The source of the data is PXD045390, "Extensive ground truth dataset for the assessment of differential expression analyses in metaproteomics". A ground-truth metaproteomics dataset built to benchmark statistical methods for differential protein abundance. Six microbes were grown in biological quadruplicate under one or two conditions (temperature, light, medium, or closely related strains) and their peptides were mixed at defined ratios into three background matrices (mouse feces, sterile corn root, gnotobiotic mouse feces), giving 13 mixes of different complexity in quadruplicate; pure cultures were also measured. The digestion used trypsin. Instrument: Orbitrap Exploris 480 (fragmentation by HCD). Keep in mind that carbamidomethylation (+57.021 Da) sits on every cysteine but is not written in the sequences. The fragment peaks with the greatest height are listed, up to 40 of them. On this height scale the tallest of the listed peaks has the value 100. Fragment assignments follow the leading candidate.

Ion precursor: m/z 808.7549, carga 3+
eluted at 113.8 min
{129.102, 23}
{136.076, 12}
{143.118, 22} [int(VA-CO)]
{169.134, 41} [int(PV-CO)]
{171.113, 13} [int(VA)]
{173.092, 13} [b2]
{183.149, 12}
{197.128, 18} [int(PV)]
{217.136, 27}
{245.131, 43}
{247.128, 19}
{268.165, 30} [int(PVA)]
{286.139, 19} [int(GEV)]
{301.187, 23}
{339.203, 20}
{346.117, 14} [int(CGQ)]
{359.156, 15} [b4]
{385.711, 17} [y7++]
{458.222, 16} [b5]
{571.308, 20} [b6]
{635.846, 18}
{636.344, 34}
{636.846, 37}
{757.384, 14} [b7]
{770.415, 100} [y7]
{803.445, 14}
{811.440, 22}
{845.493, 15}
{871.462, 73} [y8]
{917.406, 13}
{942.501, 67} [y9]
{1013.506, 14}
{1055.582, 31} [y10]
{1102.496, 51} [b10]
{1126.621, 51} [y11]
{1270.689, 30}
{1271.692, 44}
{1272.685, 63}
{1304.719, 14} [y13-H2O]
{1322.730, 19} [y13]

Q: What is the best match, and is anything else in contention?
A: TAGEVLWCGQPVALATPNEAIAR 90%

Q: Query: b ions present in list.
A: b2, b4, b5, b6, b7 and b10.

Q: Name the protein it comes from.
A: ATP-binding component of ABC transporter (RL0517, Q1MLZ3, Rhizobium johnstonii), residues 82 to 104.